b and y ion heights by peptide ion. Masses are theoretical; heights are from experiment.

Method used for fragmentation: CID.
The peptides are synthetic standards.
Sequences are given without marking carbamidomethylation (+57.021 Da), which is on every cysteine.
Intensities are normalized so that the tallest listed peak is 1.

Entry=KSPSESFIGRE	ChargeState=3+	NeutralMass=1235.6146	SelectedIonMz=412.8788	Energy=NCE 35
#m/z|интенсивность|отнесение
148.060|0.060|y1
237.637|0.220|y4^2
304.162|0.020|y2
308.650|0.040|b6^2
311.171|0.120|y5^2
354.687|0.080|y6^2
361.183|0.930|y3
382.185|0.190|b7^2
438.727|1.000|b8^2
467.237|0.030|b9^2
474.267|0.590|y4
511.251|0.020|y9^2
529.262|0.070|b5
545.288|0.170|b10^2
554.767|0.020|y10^2
616.294|0.140|b6
621.336|0.060|y5
708.367|0.020|y6
763.362|0.290|b7
END

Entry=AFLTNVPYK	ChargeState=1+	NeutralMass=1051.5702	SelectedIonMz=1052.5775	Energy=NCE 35
#m/z|интенсивность|отнесение
310.176|0.030|y2
332.197|0.020|b3
407.229|1.000|y3
433.245|0.030|b4
506.297|0.180|y4
547.287|0.090|b5
620.340|0.130|y5
646.356|0.610|b6
721.388|0.210|y6
743.409|0.040|b7
834.472|0.160|y7
906.472|0.070|b8
981.540|0.010|y8
END

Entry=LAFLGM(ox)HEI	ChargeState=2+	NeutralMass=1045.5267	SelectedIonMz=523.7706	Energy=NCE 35
#m/z|интенсивность|отнесение
185.128|0.200|b2
261.145|0.150|y2
332.197|0.413|b3
358.176|0.038|y6^2
393.702|0.012|b7^2
398.203|0.075|y3
431.710|1.000|y7^2
445.281|0.275|b4
458.223|0.812|b8^2
467.229|0.363|y8^2
502.302|0.188|b5
545.239|0.100|y4
602.260|0.987|y5
649.338|0.050|b6
715.344|0.400|y6
786.397|0.100|b7
862.413|0.525|y7
915.439|0.150|b8
933.450|0.075|y8
END

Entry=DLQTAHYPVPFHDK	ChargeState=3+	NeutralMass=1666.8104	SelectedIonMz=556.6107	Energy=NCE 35
#m/z|интенсивность|отнесение
229.118|0.120|b2
262.140|0.010|y2
322.164|0.370|y5^2
357.177|0.050|b3
399.199|0.050|y3
415.196|0.020|b7^2
420.224|0.060|y7^2
458.225|0.050|b4
463.722|0.180|b8^2
501.756|0.050|y8^2
513.256|0.470|b9^2
529.262|0.030|b5
546.267|0.060|y4
570.285|0.070|y9^2
605.804|0.060|y10^2
643.320|1.000|y5
656.328|0.600|y11^2
666.321|0.030|b6
703.846|0.060|b12^2
720.357|0.860|y12^2
742.388|0.020|y6
761.360|0.030|b13^2
829.384|0.090|b7
839.441|0.060|y7
1025.505|0.120|b9
END

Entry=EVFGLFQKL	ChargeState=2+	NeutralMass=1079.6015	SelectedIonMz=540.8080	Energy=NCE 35
#m/z|интенсивность|отнесение
229.118|0.180|b2
260.197|0.640|y2
268.166|0.020|y4^2
324.708|0.010|y5^2
376.187|0.050|b3
388.255|0.290|y3
426.753|1.000|y7^2
433.208|0.030|b4
475.261|0.180|b8^2
476.287|0.100|y8^2
535.324|0.130|y4
546.292|0.120|b5
648.408|0.150|y5
693.361|0.080|b6
705.429|0.660|y6
821.419|0.280|b7
852.498|0.660|y7
949.514|0.140|b8
END

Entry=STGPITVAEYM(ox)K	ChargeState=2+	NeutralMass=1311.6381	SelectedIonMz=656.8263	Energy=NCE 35
#m/z|интенсивность|отнесение
294.148|0.080|y2
456.245|0.120|b5
457.212|0.300|y3
534.276|0.390|y9^2
557.293|0.070|b6
562.786|1.000|y10^2
586.254|0.320|y4
613.310|0.070|y11^2
727.398|0.040|b8
756.360|0.430|y6
856.441|0.070|b9
857.407|0.650|y7
970.491|0.040|y8
1019.504|0.030|b10
1067.544|0.100|y9
1124.566|0.220|y10
1166.540|0.050|b11
END

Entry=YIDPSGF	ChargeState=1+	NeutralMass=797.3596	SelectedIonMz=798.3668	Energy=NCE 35
#m/z|интенсивность|отнесение
310.140|0.040|y3
392.182|0.040|b3
407.193|1.000|y4
489.234|0.010|b4
522.219|0.680|y5
576.266|0.100|b5
633.288|0.350|b6
END

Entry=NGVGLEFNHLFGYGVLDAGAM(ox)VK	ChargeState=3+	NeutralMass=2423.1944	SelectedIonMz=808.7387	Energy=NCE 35
#m/z|интенсивность|отнесение
246.181|0.010|y2
261.141|0.020|y5^2
271.140|0.060|b3
328.162|0.010|b4
393.217|0.090|y3
410.715|0.030|y8^2
441.246|0.040|b5
460.250|0.040|y9^2
464.254|0.090|y4
484.733|0.020|b9^2
488.760|0.050|y10^2
521.275|0.310|y5
541.275|0.030|b10^2
570.288|0.050|b6
592.312|0.310|y6
598.803|0.050|y12^2
614.809|0.070|b11^2
643.320|0.090|b12^2
672.337|0.060|y13^2
707.339|0.690|y7
717.357|0.110|b7
724.852|0.200|b13^2
728.879|0.050|y14^2
753.362|0.410|b14^2
797.408|0.070|y15^2
820.423|0.650|y8
831.400|0.020|b8
854.430|0.090|y16^2
859.438|0.390|b16^2
916.952|0.390|b17^2
919.492|0.170|y9
927.964|0.160|y17^2
952.471|0.410|b18^2
968.458|0.030|b9
976.513|0.390|y10
980.981|0.200|b19^2
992.485|0.180|y18^2
1016.500|0.220|b20^2
1049.027|0.040|y19^2
1077.538|1.000|y20^2
1081.542|0.090|b10
1090.017|0.150|b21^2
1127.072|0.040|y21^2
1139.577|0.370|y11
1155.583|0.110|y22^2
1196.598|0.130|y12
1228.611|0.090|b11
1285.632|0.030|b12
1343.666|0.040|y13
1448.696|0.050|b13
1505.717|0.020|b14
END

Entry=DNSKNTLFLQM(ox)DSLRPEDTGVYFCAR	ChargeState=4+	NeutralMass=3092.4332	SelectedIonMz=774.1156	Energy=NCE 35
#m/z|интенсивность|отнесение
230.077|0.010|b2
246.156|0.020|y2
277.131|0.030|y4^2
317.109|0.010|b3
358.663|0.160|y5^2
387.193|0.020|b7^2
406.187|0.170|y3
408.197|0.050|y6^2
436.708|0.040|y7^2
460.727|0.040|b8^2
487.232|0.030|y8^2
490.898|0.020|y12^3
517.269|0.060|b9^2
544.745|0.030|y9^2
553.255|0.610|y4
557.603|0.010|y14^3
559.247|0.020|b5
581.299|0.070|b10^2
609.266|0.020|y10^2
626.312|0.040|b16^3
644.957|0.060|y16^3
654.816|0.160|b11^2
657.793|0.170|y11^2
660.295|0.050|b6
669.326|0.020|b17^3
687.644|0.250|y17^3
707.669|0.110|b18^3
712.330|0.070|b12^2
716.318|1.000|y5
725.338|0.250|y18^3
735.843|0.220|y12^2
741.351|0.240|b19^3
755.846|0.320|b13^2
760.358|0.290|b20^3
792.385|0.080|y13^2
793.381|0.400|b21^3
812.388|0.110|b14^2
815.387|0.160|y6
835.901|0.130|y14^2
847.736|0.350|b22^3
872.408|0.100|y7
890.438|0.510|b15^2
893.415|0.260|y15^2
896.759|0.100|b23^3
920.447|0.200|b8
926.451|0.020|y23^3
938.965|0.020|b16^2
950.102|0.060|b24^3
955.462|0.070|y24^3
966.933|0.310|y16^2
973.456|0.090|y8
1003.486|0.040|b17^2
1030.962|0.130|y17^2
1033.531|0.100|b9
1061.000|0.050|b18^2
1087.504|0.090|y18^2
1088.483|0.070|y9
1111.523|0.120|b19^2
1140.034|0.760|b20^2
1161.590|0.090|b10
1189.568|0.720|b21^2
1271.100|0.070|b22^2
1314.578|0.030|y11
END